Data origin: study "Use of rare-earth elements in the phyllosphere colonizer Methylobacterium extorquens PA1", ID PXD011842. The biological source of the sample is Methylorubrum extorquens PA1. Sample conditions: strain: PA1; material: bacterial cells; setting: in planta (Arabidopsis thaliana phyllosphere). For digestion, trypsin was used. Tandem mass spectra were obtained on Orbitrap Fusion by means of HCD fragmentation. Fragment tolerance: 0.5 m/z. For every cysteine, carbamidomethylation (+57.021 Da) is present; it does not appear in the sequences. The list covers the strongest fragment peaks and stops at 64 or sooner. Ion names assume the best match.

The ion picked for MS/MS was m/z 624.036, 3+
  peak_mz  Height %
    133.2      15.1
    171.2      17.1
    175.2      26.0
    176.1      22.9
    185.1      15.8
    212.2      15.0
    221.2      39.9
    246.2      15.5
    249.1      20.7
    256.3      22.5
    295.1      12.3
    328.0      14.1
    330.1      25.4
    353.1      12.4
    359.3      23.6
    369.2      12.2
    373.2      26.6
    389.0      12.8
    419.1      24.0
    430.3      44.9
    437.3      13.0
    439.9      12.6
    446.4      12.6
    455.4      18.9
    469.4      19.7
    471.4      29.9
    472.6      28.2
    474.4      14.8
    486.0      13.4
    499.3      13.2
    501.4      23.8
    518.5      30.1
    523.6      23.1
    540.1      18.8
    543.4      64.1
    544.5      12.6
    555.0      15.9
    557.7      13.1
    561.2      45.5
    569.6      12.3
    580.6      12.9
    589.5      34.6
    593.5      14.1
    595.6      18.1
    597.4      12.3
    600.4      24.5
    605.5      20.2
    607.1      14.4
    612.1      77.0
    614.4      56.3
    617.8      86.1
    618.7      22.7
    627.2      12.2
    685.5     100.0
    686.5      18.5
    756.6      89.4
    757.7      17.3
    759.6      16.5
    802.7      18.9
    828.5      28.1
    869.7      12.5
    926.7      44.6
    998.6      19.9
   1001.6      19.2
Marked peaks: y1 175.2; y2 246.2; y3 359.3; y4 430.3; y5 543.4; y6 614.4; y7 685.5; y9 869.7; y10 926.7; y11 2+ 499.3; b2 249.1; b5 518.5; b10 2+ 437.3; b12 1001.6; b12 2+ 501.4; b14 2+ 593.5; a2 221.2; b18 2+ or y8 756.6; y5 13C 544.5; y7 13C 686.5
Peptide candidates:
  FTVAVVGAGAAGLAAALALAR (confidence 0.99)
Molecular formula: C85H144N24O23; Bond coverage: 12 of 20; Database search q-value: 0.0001; Order not shown by the fragments: F1-T2, V3-V5, V6-A10, L13-A14